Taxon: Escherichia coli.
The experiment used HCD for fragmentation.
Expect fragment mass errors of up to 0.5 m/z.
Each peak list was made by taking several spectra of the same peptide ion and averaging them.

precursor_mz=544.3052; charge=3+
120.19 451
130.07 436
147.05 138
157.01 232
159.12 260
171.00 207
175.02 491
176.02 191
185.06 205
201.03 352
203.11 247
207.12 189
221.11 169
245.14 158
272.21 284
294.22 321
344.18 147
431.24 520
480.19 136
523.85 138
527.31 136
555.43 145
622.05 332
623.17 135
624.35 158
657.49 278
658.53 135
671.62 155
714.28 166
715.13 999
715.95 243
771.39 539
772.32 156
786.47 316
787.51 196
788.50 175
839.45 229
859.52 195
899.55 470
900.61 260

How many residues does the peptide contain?
15 amino acid residues.

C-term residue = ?
K, that is, lysine.

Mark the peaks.
130.07 = y(1)-NH3; 147.05 = y(1); 175.02 = a(2); 185.06 = b(2)-H2O; 203.11 = b(2); 272.21 = b(3)-H2O; 431.24 = y(4); 527.31 = y(5)-NH3; 555.43 = y(10)-H2O(2+); 622.05 = y(11)(2+); 657.49 = y(6); 658.53 = y(6) isotope; 671.62 = y(12)(2+); 714.28 = b(7)-H2O; 715.13 = y(13)(2+); 786.47 = y(7); 787.51 = y(7) isotope; 899.55 = y(8); 900.61 = y(8) isotope

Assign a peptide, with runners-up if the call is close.
1. TTSVDEVLELLAGRK | very strong, 99%